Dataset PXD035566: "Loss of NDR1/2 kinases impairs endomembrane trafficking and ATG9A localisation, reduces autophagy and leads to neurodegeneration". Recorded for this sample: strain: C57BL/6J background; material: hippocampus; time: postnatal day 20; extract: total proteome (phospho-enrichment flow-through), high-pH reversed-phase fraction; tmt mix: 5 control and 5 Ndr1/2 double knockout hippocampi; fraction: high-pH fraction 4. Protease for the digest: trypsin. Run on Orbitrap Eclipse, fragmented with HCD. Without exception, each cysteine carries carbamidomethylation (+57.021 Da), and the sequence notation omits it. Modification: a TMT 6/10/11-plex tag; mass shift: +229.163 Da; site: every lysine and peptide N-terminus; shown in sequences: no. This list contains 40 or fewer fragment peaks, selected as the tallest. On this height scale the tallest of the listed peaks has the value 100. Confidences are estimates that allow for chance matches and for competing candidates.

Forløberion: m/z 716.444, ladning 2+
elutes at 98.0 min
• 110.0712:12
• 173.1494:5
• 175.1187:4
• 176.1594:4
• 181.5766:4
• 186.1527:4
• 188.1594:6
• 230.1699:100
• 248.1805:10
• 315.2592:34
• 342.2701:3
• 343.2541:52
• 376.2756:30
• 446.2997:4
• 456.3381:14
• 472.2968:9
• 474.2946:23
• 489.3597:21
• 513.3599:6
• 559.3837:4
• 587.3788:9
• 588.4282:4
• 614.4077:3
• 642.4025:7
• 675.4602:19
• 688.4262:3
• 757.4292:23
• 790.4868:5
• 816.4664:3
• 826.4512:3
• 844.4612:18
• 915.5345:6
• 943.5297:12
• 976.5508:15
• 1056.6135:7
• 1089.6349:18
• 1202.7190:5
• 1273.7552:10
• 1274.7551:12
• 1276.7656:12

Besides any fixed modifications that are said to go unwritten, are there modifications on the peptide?
No.

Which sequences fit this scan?
1. ILGEDSVLK - very high

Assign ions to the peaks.
230.1699 whole tag | 343.2541 b1 | 315.2592 a1 | 376.2756 y1 | 757.4292 b5 | 489.3597 y2 | 675.4602 y4 | 844.4612 b6 | 1089.6349 y8 | 976.5508 y7 | 456.3381 b2 | 943.5297 b7 | 1056.6135 b8 | 642.4025 b4 | 915.5345 a7 | 513.3599 b3 | 790.4868 y5 | 588.4282 y3 | 816.4664 a6 | 614.4077 a4 | 826.4512 b6-H2O

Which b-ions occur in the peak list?
b1, b2, b3, b4, b5, b6, b7 and b8.

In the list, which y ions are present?
y1, y2, y3, y4, y5, y7 and y8.

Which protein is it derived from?
ATP-binding cassette sub-family D member 2 (Abcd2, Q61285), residues 724 to 732 (shared; other genes: 1).

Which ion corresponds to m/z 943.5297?
It is b7 at m/z 943.5297: the first 7 residues (ILGEDSV), charge 1+.